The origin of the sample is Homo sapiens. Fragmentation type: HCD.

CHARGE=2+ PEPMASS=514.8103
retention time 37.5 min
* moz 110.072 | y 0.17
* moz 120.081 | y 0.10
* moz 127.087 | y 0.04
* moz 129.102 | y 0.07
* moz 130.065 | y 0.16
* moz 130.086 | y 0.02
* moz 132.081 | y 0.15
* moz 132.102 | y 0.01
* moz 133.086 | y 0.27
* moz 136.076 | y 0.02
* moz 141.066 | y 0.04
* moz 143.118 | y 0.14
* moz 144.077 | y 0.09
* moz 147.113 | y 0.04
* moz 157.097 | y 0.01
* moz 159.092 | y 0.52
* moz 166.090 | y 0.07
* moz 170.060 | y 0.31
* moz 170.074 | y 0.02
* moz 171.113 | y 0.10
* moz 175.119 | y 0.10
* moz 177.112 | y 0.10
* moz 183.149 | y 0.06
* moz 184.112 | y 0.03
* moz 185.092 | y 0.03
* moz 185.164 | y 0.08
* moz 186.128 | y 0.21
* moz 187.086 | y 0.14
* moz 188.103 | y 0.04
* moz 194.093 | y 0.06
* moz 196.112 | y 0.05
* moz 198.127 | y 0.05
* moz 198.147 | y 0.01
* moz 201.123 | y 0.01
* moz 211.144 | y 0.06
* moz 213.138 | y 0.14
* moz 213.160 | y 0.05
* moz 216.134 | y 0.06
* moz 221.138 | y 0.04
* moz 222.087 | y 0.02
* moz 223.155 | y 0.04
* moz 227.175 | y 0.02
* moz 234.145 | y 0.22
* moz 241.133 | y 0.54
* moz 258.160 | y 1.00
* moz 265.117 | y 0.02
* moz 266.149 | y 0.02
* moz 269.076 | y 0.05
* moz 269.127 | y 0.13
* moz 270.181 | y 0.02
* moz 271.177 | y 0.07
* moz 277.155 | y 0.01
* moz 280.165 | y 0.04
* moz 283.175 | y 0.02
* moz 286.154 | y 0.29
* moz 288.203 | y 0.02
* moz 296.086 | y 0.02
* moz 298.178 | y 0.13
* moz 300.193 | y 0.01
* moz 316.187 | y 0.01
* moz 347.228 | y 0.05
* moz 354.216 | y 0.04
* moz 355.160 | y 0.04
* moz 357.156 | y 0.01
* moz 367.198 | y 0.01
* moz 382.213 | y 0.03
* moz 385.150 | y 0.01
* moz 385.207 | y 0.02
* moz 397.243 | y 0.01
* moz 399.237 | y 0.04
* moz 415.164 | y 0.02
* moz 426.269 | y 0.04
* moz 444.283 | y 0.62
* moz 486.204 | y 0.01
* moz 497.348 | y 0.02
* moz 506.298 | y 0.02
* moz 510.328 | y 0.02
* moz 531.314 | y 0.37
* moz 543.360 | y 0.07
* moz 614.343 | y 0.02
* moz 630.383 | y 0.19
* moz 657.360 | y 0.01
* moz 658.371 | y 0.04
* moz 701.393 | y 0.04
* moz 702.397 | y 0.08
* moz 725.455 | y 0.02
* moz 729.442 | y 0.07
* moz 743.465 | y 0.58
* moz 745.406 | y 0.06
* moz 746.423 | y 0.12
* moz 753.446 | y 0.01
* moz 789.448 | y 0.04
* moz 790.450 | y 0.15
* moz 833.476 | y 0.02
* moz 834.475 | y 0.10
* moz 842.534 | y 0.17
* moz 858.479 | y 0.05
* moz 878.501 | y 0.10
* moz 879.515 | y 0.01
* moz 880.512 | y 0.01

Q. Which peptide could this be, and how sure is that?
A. WVLVSPLSK
Estimated confidence: 99%

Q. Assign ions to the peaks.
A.
- y1-H2O, 129.102
- y1-NH3, 130.086
- y1, 147.113
- int. SP-CO, 157.097
- imm. W, 159.092
- int. PL-CO, 183.149
- int. SP, 185.092
- int. VL-CO, 185.164
- int. LS, 201.123
- int. PL, 211.144
- int. VL, 213.160
- y2-H2O, 216.134
- y2, 234.145
- a2, 258.160
- int. SPL-H2O, 280.165
- b2, 286.154
- int. SPL, 298.178
- int. LVS, 300.193
- y3, 347.228
- int. SPLS, 385.207
- int. LVSP, 397.243
- b3, 399.237
- y4-H2O, 426.269
- y4, 444.283
- prec-NH3^2, 506.298
- y5, 531.314
- y6, 630.383
- y7-H2O, 725.455
- y7, 743.465
- y8, 842.534